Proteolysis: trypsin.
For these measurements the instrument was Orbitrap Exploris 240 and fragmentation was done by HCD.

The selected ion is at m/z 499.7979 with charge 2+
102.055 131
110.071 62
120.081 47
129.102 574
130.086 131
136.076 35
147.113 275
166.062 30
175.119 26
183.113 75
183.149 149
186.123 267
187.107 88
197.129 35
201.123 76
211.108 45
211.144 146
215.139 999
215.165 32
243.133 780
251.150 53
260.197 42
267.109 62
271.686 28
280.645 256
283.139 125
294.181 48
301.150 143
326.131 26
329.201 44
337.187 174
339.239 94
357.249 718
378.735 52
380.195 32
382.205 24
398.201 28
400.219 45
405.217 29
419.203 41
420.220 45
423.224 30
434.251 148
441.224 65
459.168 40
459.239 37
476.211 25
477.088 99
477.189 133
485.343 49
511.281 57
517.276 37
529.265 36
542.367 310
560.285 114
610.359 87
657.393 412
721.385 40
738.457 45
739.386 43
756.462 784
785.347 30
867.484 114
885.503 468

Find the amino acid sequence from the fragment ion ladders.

Taking the precursor at m/z 499.7979 with its charge of 2+, we get a neutral mass of 997.581 Da.

From the C-terminus, the y series, with water plus one proton (19.018) as its origin:
y1 147.113: +128.095 = K
y2 260.197: +113.084 = L/I
y3 357.249: +97.052 = P
y4 485.343: +128.094 = K
y5 542.367: +57.024 = G
y6 657.393: +115.026 = D
y7 756.462: +99.069 = V
y8 885.503: +129.041 = E
From the end of the y ladder to the whole peptide (MH+): 113.09 = L/I

For the matched peptide, IEVDGKPIK, the calculated mass is 997.581 Da. The mass differences alone cannot distinguish L from I.

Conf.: firm
Peak labels: {"y1": 147.113, "y2": 260.197, "y3": 357.249, "y4": 485.343, "y5": 542.367, "y5 2+": 271.686, "y6": 657.393, "y6 2+": 329.201, "y7": 756.462, "y7 2+": 378.735, "y8": 885.503, "b2": 243.133, "y1-H2O": 129.102, "y1-NH3": 130.086, "y3-H2O": 339.239, "y7-H2O": 738.457, "y8-H2O": 867.484, "y8-H2O 2+": 434.251, "b7-H2O": 721.385, "a2": 215.139, "PI-CO internal": 183.149, "GK internal": 186.123, "PI internal": 211.144, "DGK internal": 301.150, "DGKP internal": 398.201, "VDGK internal": 400.219, "imm(E)": 102.055}